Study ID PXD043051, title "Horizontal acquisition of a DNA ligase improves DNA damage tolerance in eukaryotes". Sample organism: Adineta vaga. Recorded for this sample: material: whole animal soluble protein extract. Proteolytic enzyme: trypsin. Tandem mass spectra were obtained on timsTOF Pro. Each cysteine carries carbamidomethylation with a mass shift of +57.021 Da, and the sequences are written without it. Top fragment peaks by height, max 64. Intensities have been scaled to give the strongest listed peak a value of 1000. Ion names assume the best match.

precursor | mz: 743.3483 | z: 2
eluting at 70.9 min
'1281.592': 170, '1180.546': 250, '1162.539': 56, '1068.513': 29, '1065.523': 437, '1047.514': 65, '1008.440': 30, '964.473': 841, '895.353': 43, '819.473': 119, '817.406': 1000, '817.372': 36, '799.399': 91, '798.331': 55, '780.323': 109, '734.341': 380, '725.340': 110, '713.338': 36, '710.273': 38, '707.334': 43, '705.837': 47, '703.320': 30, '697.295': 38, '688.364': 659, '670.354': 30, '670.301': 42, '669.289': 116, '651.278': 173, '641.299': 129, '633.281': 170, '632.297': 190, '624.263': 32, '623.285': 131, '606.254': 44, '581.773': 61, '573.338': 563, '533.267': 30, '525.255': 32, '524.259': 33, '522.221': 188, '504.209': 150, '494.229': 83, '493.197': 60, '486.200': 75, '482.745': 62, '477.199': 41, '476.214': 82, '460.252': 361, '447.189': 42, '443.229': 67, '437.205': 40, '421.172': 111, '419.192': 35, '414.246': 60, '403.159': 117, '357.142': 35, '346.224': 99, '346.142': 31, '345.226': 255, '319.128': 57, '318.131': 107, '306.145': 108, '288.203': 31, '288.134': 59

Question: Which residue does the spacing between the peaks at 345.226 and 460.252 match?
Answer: That is a gap of 115.026, so it matches aspartate (D) (residue mass 115.027).

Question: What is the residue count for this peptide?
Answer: It has 13 residues.

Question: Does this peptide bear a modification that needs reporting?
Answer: No.

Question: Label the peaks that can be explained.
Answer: {"y2": 288.203, "y3": 345.226, "y4": 460.252, "y5": 573.338, "y6": 688.364, "y7": 817.406, "y8": 964.473, "y8++": 482.745, "y9": 1065.523, "y9++": 533.267, "y10": 1180.546, "y11": 1281.592, "y11++": 641.299, "b3": 306.145, "b4": 421.172, "b5": 522.221, "b6": 669.289, "b7": 798.331, "y4-NH3": 443.229, "y6-H2O": 670.354, "y7-H2O": 799.399, "y9-H2O": 1047.514, "y9-H2O++": 524.259, "y10-H2O": 1162.539, "y10-H2O++": 581.773, "y11-H2O++": 632.297, "y12-H2O++": 705.837, "b3-H2O": 288.134, "b4-H2O": 403.159, "b5-H2O": 504.209, "b6-H2O": 651.278, "b7-H2O": 780.323, "b8-H2O": 895.353, "b9-H2O": 1008.440, "a5": 494.229, "prec-H2O++": 734.341, "internal TDT": 318.131, "internal DTFE": 493.197}

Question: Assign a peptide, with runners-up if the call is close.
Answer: {"GFTDTFEDLDGLR": 0.99}